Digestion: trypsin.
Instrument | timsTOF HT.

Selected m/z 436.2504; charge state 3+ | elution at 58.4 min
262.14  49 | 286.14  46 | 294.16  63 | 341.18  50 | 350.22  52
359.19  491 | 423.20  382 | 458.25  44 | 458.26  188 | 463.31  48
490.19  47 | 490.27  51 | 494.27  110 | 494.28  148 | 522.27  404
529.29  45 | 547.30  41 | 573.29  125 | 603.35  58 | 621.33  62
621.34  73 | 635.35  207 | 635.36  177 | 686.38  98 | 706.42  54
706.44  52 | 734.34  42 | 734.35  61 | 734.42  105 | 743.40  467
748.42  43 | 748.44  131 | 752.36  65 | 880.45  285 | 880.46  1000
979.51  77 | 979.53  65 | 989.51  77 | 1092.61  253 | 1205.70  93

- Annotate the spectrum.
  y2+ +DK at 262.14; y3+ +P at 359.19; y4+ +V at 458.26; y5+ +D at 573.29; y6+ +L at 686.38; y7+ +G at 743.40; y8+ +H at 880.45; y9+ +V at 979.53; y9++ at 490.27; y10+ +L at 1092.61; y11+ +L at 1205.70; y11++ at 603.35; y3-H2O+ at 341.18; internal VHG at 294.16; internal HGLD at 423.20; internal LLVH at 463.31

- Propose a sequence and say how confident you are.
  TLLVHGLDVPDK
Match confidence: 0.99

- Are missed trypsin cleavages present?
  It has none.

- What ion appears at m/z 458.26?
  m/z 458.26, ion y4+, the last 4 residues (VPDK), charge 1+.

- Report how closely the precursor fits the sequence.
  m/z calculated: 436.2504. Resulting error: +0.1 ppm.